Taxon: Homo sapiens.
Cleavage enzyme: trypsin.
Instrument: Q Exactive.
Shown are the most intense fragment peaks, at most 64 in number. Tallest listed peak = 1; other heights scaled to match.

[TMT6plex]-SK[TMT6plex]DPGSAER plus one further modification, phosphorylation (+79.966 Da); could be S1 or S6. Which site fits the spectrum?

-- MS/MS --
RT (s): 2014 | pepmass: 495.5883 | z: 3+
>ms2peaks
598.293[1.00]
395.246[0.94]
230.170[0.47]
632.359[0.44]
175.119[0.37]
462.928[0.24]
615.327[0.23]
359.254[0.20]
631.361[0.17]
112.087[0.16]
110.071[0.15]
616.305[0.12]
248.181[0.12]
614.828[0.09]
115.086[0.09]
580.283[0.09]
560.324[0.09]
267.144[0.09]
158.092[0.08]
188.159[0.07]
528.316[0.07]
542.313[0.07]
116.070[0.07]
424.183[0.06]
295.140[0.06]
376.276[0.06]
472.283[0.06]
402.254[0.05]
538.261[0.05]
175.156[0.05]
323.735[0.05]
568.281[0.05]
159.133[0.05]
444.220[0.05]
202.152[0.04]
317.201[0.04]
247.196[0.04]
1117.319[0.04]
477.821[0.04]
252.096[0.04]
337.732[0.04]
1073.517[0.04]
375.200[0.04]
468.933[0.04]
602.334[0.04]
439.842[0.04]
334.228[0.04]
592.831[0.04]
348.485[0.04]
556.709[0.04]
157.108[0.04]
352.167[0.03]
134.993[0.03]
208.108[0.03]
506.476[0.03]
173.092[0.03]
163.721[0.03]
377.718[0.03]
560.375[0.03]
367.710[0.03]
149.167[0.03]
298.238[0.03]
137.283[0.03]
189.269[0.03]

Modification at S6 explains b1 at 317.201, b3++ at 395.246 and b5++ at 472.283; modification at S1 does not. Position of the modification: S6. Written out: [TMT6plex]-SK[TMT6plex]DPGS[Phospho]AER.

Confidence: very strong, 99%
Annotation:
| m/z | ion |
|---|---|
| 112.087 | imm(R-NH3) |
| 157.108 | y1-H2O |
| 158.092 | y1-NH3 |
| 175.119 | y1 |
| 230.170 | tag ion |
| 317.201 | b1 |
| 337.732 | b2++ |
| 375.200 | y3 |
| 395.246 | b3++ |
| 444.220 | y4-H3PO4 |
| 462.928 | precursor-H3PO4+++ |
| 472.283 | b5++ |
| 542.313 | b7-H3PO4++ |
| 598.293 | y6-H3PO4 |